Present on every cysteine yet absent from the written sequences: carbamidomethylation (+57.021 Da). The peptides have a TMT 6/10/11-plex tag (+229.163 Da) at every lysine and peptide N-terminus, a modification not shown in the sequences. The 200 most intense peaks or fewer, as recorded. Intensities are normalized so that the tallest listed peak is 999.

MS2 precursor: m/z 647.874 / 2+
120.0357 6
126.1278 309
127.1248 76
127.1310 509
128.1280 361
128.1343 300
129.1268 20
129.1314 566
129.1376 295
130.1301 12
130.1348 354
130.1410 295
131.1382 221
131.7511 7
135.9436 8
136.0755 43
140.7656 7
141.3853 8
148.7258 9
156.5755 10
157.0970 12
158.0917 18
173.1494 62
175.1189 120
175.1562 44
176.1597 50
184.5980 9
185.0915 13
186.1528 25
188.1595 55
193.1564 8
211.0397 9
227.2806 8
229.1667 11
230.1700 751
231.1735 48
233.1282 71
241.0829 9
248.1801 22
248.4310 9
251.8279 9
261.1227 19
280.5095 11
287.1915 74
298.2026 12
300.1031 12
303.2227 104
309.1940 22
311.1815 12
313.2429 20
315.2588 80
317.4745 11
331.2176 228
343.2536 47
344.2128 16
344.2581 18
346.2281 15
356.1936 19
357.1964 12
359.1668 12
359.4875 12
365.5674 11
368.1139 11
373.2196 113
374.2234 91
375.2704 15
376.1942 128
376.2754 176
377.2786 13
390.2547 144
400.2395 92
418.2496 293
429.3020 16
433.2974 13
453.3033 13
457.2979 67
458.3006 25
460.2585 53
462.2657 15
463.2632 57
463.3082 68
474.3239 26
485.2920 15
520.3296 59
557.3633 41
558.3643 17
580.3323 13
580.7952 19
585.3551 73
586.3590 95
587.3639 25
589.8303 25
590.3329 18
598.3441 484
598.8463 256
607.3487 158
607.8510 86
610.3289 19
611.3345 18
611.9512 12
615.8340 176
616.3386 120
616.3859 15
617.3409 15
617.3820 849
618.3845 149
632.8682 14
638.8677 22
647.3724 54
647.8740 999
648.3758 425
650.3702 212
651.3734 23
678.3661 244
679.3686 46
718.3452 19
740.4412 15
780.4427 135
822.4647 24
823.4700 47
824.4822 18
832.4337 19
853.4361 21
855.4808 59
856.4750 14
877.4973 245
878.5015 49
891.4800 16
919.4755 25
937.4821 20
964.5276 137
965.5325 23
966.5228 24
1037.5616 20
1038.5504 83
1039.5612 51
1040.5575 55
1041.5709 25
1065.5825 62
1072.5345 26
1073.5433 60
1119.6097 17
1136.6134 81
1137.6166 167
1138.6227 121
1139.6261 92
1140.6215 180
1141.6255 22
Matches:
#1 TSPYPGSK	near certain
PTMs: only the fixed ones
Share of listed intensity explained: 65%
Bonds covered: 7 of 7
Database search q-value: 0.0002
Protein: ADP-ribose pyrophosphatase, mitochondrial (NUDT9, Q9BW91)
Protein's organism: Homo sapiens
Stretches of unproven order: none
Assignments: 126.1278 -> tag reporter | 127.1248 -> tag reporter | 127.1310 -> tag reporter | 128.1280 -> tag reporter | 128.1343 -> tag reporter | 129.1268 -> tag reporter | 129.1314 -> tag reporter | 129.1376 -> tag reporter | 130.1301 -> tag reporter | 130.1348 -> tag reporter | 130.1410 -> tag reporter | 131.1382 -> tag reporter | 136.0755 -> immonium Y | 230.1700 -> tag ion | 231.1735 -> tag ion M+1 | 303.2227 -> a1 | 309.1940 -> y4++ | 331.2176 -> b1 | 376.2754 -> y1 | 377.2786 -> y1 M+1 | 390.2547 -> a2 | 400.2395 -> b2-H2O | 418.2496 -> b2 | 463.3082 -> y2 | 520.3296 -> y3 | 617.3820 -> y4 | 618.3845 -> y4 M+1 | 638.8677 -> precursor-H2O++ | 647.8740 -> precursor++ | 648.3758 -> precursor++ M+1 | 650.3702 -> a4 | 651.3734 -> a4 M+1 | 678.3661 -> b4 | 679.3686 -> b4 M+1 | 780.4427 -> y5 | 832.4337 -> b6 | 877.4973 -> y6 | 878.5015 -> y6 M+1 | 891.4800 -> a7 | 919.4755 -> b7 | 964.5276 -> y7 | 965.5325 -> y7 M+1

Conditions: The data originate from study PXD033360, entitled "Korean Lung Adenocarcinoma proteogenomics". The sample analysed here came from Homo sapiens. Recorded for this sample: material: lung tissue; clinical group: never-smoker lung adenocarcinoma without EGFR or ALK alteration; extract: tryptic peptides, high-pH reversed-phase fraction, global proteome; fraction: 3. Protein digestion was performed with trypsin. Fragmentation was carried out by HCD, with Q Exactive as the instrument.